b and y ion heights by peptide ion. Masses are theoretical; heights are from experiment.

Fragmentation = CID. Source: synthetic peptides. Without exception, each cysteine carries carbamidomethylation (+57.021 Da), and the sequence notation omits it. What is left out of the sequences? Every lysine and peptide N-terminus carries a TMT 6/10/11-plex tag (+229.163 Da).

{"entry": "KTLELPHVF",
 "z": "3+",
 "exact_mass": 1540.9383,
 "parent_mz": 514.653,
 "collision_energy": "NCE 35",
 "ions": [
  {"Mz": 265.1547, "height": 0.114, "label": "y2"},
  {"Mz": 401.2836, "height": 0.029, "label": "b3^2+"},
  {"Mz": 465.8049, "height": 0.685, "label": "b4^2+"},
  {"Mz": 499.2664, "height": 0.086, "label": "y4"},
  {"Mz": 522.3469, "height": 1.000, "label": "b5^2+"},
  {"Mz": 570.8733, "height": 0.371, "label": "b6^2+"},
  {"Mz": 639.4027, "height": 0.886, "label": "b7^2+"}
]}

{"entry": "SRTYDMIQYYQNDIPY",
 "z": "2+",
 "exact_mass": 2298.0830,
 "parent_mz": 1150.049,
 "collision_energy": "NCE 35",
 "ions": [
  {"Mz": 612.8159, "height": 0.010, "label": "b8^2+"},
  {"Mz": 694.3475, "height": 0.010, "label": "b9^2+"},
  {"Mz": 775.8792, "height": 0.010, "label": "b10^2+"},
  {"Mz": 839.9084, "height": 0.030, "label": "b11^2+"},
  {"Mz": 852.4413, "height": 0.090, "label": "b5"},
  {"Mz": 896.9299, "height": 0.020, "label": "b12^2+"},
  {"Mz": 954.4434, "height": 1.000, "label": "b13^2+"},
  {"Mz": 983.4818, "height": 0.020, "label": "b6"},
  {"Mz": 1010.9854, "height": 0.460, "label": "b14^2+"},
  {"Mz": 1059.5118, "height": 0.010, "label": "b15^2+"},
  {"Mz": 1096.5658, "height": 0.040, "label": "b7"},
  {"Mz": 1224.6244, "height": 0.050, "label": "b8"},
  {"Mz": 1387.6877, "height": 0.040, "label": "b9"},
  {"Mz": 1550.7511, "height": 0.030, "label": "b10"},
  {"Mz": 1678.8097, "height": 0.010, "label": "b11"},
  {"Mz": 1907.8795, "height": 0.020, "label": "b13"}
]}

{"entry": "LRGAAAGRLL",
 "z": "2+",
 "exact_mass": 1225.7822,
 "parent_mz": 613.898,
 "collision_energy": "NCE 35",
 "ions": [
  {"Mz": 245.1860, "height": 0.020, "label": "y2"},
  {"Mz": 343.2543, "height": 0.050, "label": "b1"},
  {"Mz": 349.7292, "height": 0.010, "label": "b5^2+"},
  {"Mz": 385.2477, "height": 0.030, "label": "b6^2+"},
  {"Mz": 401.2871, "height": 0.010, "label": "y3"},
  {"Mz": 413.7585, "height": 0.040, "label": "b7^2+"},
  {"Mz": 442.7749, "height": 0.030, "label": "y9^2+"},
  {"Mz": 458.3085, "height": 0.040, "label": "y4"},
  {"Mz": 491.8090, "height": 0.620, "label": "b8^2+"},
  {"Mz": 499.3554, "height": 0.150, "label": "b2"},
  {"Mz": 529.3456, "height": 0.030, "label": "y5"},
  {"Mz": 548.3511, "height": 1.000, "label": "b9^2+"},
  {"Mz": 556.3768, "height": 0.080, "label": "b3"},
  {"Mz": 627.4139, "height": 0.020, "label": "b4"},
  {"Mz": 671.4199, "height": 0.050, "label": "y7"},
  {"Mz": 698.4510, "height": 0.020, "label": "b5"},
  {"Mz": 728.4413, "height": 0.310, "label": "y8"},
  {"Mz": 769.4882, "height": 0.040, "label": "b6"},
  {"Mz": 826.5096, "height": 0.080, "label": "b7"},
  {"Mz": 884.5425, "height": 0.020, "label": "y9"}
]}

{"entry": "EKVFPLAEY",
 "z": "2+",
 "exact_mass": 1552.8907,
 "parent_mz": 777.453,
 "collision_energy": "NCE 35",
 "ions": [
  {"Mz": 359.2128, "height": 0.020, "label": "b1"},
  {"Mz": 481.8074, "height": 0.350, "label": "b4^2+"},
  {"Mz": 530.3338, "height": 0.150, "label": "b5^2+"},
  {"Mz": 586.8758, "height": 0.570, "label": "b6^2+"},
  {"Mz": 592.2977, "height": 0.130, "label": "y5"},
  {"Mz": 622.3943, "height": 0.660, "label": "b7^2+"},
  {"Mz": 686.9156, "height": 1.000, "label": "b8^2+"},
  {"Mz": 716.4707, "height": 0.050, "label": "b2"},
  {"Mz": 739.3661, "height": 0.050, "label": "y6"},
  {"Mz": 815.5391, "height": 0.130, "label": "b3"},
  {"Mz": 962.6075, "height": 0.390, "label": "b4"},
  {"Mz": 1172.7444, "height": 0.040, "label": "b6"},
  {"Mz": 1195.6924, "height": 0.030, "label": "y8"},
  {"Mz": 1243.7815, "height": 0.050, "label": "b7"}
]}

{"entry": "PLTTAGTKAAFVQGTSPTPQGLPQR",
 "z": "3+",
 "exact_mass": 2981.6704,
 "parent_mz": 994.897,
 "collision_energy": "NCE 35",
 "ions": [
  {"Mz": 398.2272, "height": 0.014, "label": "y7^2+"},
  {"Mz": 400.2303, "height": 0.197, "label": "y3"},
  {"Mz": 440.3070, "height": 0.085, "label": "b2"},
  {"Mz": 497.2774, "height": 0.028, "label": "y9^2+"},
  {"Mz": 513.3143, "height": 0.042, "label": "y4"},
  {"Mz": 541.3547, "height": 0.113, "label": "b3"},
  {"Mz": 570.3358, "height": 0.070, "label": "y5"},
  {"Mz": 614.8869, "height": 0.197, "label": "b8^2+"},
  {"Mz": 642.4024, "height": 0.070, "label": "b4"},
  {"Mz": 650.4055, "height": 0.282, "label": "b9^2+"},
  {"Mz": 683.8573, "height": 0.028, "label": "y13^2+"},
  {"Mz": 685.9240, "height": 0.535, "label": "b10^2+"},
  {"Mz": 698.3944, "height": 0.014, "label": "y6"},
  {"Mz": 713.4395, "height": 0.113, "label": "b5"},
  {"Mz": 733.3915, "height": 0.028, "label": "y14^2+"},
  {"Mz": 759.4583, "height": 0.761, "label": "b11^2+"},
  {"Mz": 770.4610, "height": 0.042, "label": "b6"},
  {"Mz": 795.4471, "height": 0.465, "label": "y7"},
  {"Mz": 806.9257, "height": 0.028, "label": "y15^2+"},
  {"Mz": 808.9924, "height": 0.549, "label": "b12^2+"},
  {"Mz": 842.4443, "height": 0.028, "label": "y16^2+"},
  {"Mz": 871.5087, "height": 0.070, "label": "b7"},
  {"Mz": 873.0217, "height": 1.000, "label": "b13^2+"},
  {"Mz": 877.9628, "height": 0.028, "label": "y17^2+"},
  {"Mz": 896.4948, "height": 0.042, "label": "y8"},
  {"Mz": 901.5325, "height": 0.324, "label": "b14^2+"},
  {"Mz": 952.0563, "height": 0.437, "label": "b15^2+"},
  {"Mz": 995.5723, "height": 0.014, "label": "b16^2+"},
  {"Mz": 1044.0988, "height": 0.028, "label": "b17^2+"},
  {"Mz": 1056.5918, "height": 0.042, "label": "y18^2+"},
  {"Mz": 1080.5796, "height": 0.296, "label": "y10"},
  {"Mz": 1094.6226, "height": 0.338, "label": "b18^2+"},
  {"Mz": 1107.1156, "height": 0.042, "label": "y19^2+"},
  {"Mz": 1135.6263, "height": 0.225, "label": "y20^2+"},
  {"Mz": 1143.1489, "height": 0.042, "label": "b19^2+"},
  {"Mz": 1171.1449, "height": 0.070, "label": "y21^2+"},
  {"Mz": 1181.6273, "height": 0.169, "label": "y11"},
  {"Mz": 1207.1782, "height": 0.141, "label": "b20^2+"},
  {"Mz": 1221.6687, "height": 0.239, "label": "y22^2+"},
  {"Mz": 1228.7666, "height": 0.028, "label": "b8"},
  {"Mz": 1235.6890, "height": 0.141, "label": "b21^2+"},
  {"Mz": 1238.6488, "height": 0.465, "label": "y12"},
  {"Mz": 1272.1926, "height": 0.324, "label": "y23^2+"},
  {"Mz": 1292.2310, "height": 0.563, "label": "b22^2+"},
  {"Mz": 1299.8037, "height": 0.070, "label": "b9"},
  {"Mz": 1328.7346, "height": 0.099, "label": "y24^2+"},
  {"Mz": 1340.7573, "height": 0.028, "label": "b23^2+"},
  {"Mz": 1366.7074, "height": 0.338, "label": "y13"},
  {"Mz": 1370.8408, "height": 0.056, "label": "b10"},
  {"Mz": 1404.7866, "height": 0.211, "label": "b24^2+"},
  {"Mz": 1465.7758, "height": 0.197, "label": "y14"},
  {"Mz": 1517.9092, "height": 0.056, "label": "b11"},
  {"Mz": 1612.8442, "height": 0.169, "label": "y15"},
  {"Mz": 1616.9775, "height": 0.042, "label": "b12"},
  {"Mz": 1683.8813, "height": 0.085, "label": "y16"},
  {"Mz": 1745.0361, "height": 0.028, "label": "b13"},
  {"Mz": 1754.9185, "height": 0.056, "label": "y17"},
  {"Mz": 1903.1053, "height": 0.028, "label": "b15"},
  {"Mz": 1990.1373, "height": 0.028, "label": "b16"}
]}

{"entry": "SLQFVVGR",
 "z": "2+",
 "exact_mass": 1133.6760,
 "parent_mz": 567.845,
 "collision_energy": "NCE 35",
 "ions": [
  {"Mz": 175.1190, "height": 0.120, "label": "y1"},
  {"Mz": 215.6423, "height": 0.120, "label": "y4^2+"},
  {"Mz": 232.1404, "height": 0.060, "label": "y2"},
  {"Mz": 289.1765, "height": 0.080, "label": "y5^2+"},
  {"Mz": 317.2022, "height": 0.230, "label": "b1"},
  {"Mz": 331.2088, "height": 0.100, "label": "y3"},
  {"Mz": 430.2863, "height": 0.320, "label": "b2"},
  {"Mz": 558.3448, "height": 0.890, "label": "b3"},
  {"Mz": 577.3456, "height": 0.210, "label": "y5"},
  {"Mz": 705.4133, "height": 1.000, "label": "b4"},
  {"Mz": 804.4817, "height": 0.960, "label": "b5"},
  {"Mz": 818.4883, "height": 0.310, "label": "y7"},
  {"Mz": 903.5501, "height": 0.520, "label": "b6"},
  {"Mz": 960.5716, "height": 0.370, "label": "b7"}
]}